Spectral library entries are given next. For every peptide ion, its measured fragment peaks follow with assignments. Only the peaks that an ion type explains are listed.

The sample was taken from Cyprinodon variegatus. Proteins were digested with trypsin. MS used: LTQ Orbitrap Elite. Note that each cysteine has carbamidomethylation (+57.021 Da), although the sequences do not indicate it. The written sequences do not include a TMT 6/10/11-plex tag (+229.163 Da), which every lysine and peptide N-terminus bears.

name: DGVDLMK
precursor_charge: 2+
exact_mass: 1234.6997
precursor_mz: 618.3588
mass/charge | RA | ion
:--- | :--- | :---
230.170 | 7396 | tag ion
272.124 | 584 | GVD internal
345.197 | 2660 | b1
374.224 | 470 | a2
376.275 | 3522 | y1
402.218 | 1740 | b2
473.292 | 2079 | a3
501.287 | 1100 | b3
507.316 | 1895 | y2
598.302 | 428 | b4-H2O
616.314 | 10000 | b4
620.400 | 2647 | y3
701.403 | 743 | a5
729.398 | 2757 | b5
735.427 | 1255 | y4
832.443 | 281 | a6
860.439 | 1362 | b6
891.518 | 1533 | y6
1235.710 | 7044 | prec
END
Probability: 0.99

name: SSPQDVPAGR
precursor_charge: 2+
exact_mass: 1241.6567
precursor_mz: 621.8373
mass/charge | RA | ion
:--- | :--- | :---
158.092 | 869 | y1-NH3
175.119 | 2686 | y1
215.114 | 813 | y2-NH3
226.119 | 1745 | PAG internal
230.170 | 8814 | tag ion
289.208 | 1016 | a1
317.202 | 2592 | b1
341.145 | 2587 | PQD internal
376.240 | 953 | a2
383.204 | 3587 | y4-NH3
386.225 | 543 | b2-H2O
400.230 | 3951 | y4
404.234 | 2607 | b2
428.180 | 1091 | SPQD internal
482.271 | 787 | y5-NH3
499.298 | 7999 | y5
614.322 | 1047 | y6
744.371 | 10000 | b5
839.433 | 2461 | y8
843.442 | 1241 | b6
1242.662 | 6701 | prec
END
Probability: 0.99

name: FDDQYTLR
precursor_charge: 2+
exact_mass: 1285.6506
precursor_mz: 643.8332
mass/charge | RA | ion
:--- | :--- | :---
101.071 | 961 | Imm-Q
112.087 | 845 | Imm-R-NH3
120.081 | 957 | Imm-F
136.076 | 6231 | Imm-Y
158.092 | 1959 | y1-NH3
175.119 | 8014 | y1
230.170 | 7523 | tag ion
271.177 | 1451 | y2-NH3
288.203 | 1302 | y2
349.243 | 998 | a1
359.120 | 1240 | DDQ internal
372.223 | 711 | y3-NH3
377.239 | 892 | b1
389.252 | 593 | y3
492.265 | 2507 | b2
552.313 | 708 | y4
607.293 | 10000 | b3
662.362 | 503 | y5-H2O
680.373 | 6260 | y5
707.356 | 1776 | a4
735.350 | 7288 | b4
795.399 | 3719 | y6
870.419 | 1867 | a5
898.415 | 1989 | b5
910.431 | 1442 | y7
981.449 | 1217 | b6-H2O
1286.660 | 3500 | prec
END
Probability: 0.99

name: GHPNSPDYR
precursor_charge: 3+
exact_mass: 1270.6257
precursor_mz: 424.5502
mass/charge | RA | ion
:--- | :--- | :---
110.071 | 1781 | Imm-H
136.076 | 1055 | Imm-Y
167.081 | 733 | SP-H2O internal
175.119 | 1853 | y1
184.108 | 549 | PN-CO internal
185.092 | 414 | SP internal
202.083 | 317 | NS internal
212.103 | 1052 | PN internal
212.629 | 626 | b2(2+)
213.087 | 853 | PD internal
230.170 | 2054 | tag ion
259.197 | 1083 | a1
281.124 | 182 | PNS-H2O internal
282.109 | 288 | SPD-H2O internal
287.192 | 5254 | b1
299.135 | 230 | PNS internal
300.119 | 383 | SPD internal
318.177 | 496 | b4(2+)
321.156 | 948 | y2-NH3
338.182 | 6875 | y2
352.687 | 185 | b5-H2O(2+)
396.256 | 10000 | a2
436.182 | 228 | y3-NH3
453.208 | 833 | y3
533.235 | 602 | y4-NH3
550.262 | 1610 | y4
637.294 | 1344 | y5
734.310 | 634 | y6-NH3
751.336 | 1503 | y6
848.389 | 283 | y7
END
Probability: 0.99

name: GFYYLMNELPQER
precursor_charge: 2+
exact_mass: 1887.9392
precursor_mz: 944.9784
mass/charge | RA | ion
:--- | :--- | :---
136.076 | 2110 | Imm-Y
158.093 | 1300 | y1-NH3
175.119 | 4993 | y1
230.170 | 4863 | tag ion
259.198 | 1045 | a1
287.191 | 4755 | b1
355.162 | 1685 | PQE internal
375.134 | 771 | MNE internal
406.265 | 7031 | a2
414.210 | 762 | y3-H2O
415.192 | 795 | y3-NH3
434.260 | 3546 | b2
512.247 | 2807 | y4-NH3
529.274 | 4233 | y4
569.329 | 3495 | a3
597.324 | 6210 | b3
642.360 | 3589 | y5
732.393 | 2810 | a4
760.386 | 10000 | b4
845.473 | 961 | a5
868.416 | 1067 | y7-NH3
873.471 | 6156 | b5
1004.505 | 1451 | b6
1118.555 | 983 | b7
1247.589 | 1422 | b8
END
Probability: 0.99